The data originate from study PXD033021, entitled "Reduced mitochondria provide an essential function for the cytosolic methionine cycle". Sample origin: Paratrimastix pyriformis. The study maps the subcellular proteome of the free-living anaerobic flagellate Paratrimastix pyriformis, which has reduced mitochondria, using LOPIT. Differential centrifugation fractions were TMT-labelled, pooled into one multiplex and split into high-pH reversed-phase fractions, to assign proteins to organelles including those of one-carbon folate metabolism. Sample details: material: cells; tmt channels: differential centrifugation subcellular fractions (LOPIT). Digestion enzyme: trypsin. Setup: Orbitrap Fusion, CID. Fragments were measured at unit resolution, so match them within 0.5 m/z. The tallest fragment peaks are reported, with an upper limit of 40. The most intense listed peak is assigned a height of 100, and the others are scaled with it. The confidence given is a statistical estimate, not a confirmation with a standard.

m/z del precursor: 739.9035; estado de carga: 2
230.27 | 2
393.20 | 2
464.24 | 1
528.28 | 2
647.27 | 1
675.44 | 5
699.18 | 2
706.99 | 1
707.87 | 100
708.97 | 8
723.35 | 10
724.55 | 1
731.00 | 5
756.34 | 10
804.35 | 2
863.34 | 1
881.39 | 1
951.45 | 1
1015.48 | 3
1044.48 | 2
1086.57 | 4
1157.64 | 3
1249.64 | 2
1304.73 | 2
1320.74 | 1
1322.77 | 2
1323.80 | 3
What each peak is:
528.28 → b3
675.44 → b4
731.00 → prec-H2O^2+
1015.48 → a8
1157.64 → b9
1304.73 → b10
Candidates:
  (tmt)-GQLFPSLANM(ox)R (confidence 0.85)
  other (confidence 0.15)
Precursor mass error: +0.7 ppm
Bonds covered: 4 of 10
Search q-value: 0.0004
Taxon: Paratrimastix pyriformis
Observed mass: 1477.792 Da
Order taken from the database: G1-L3, P5-N9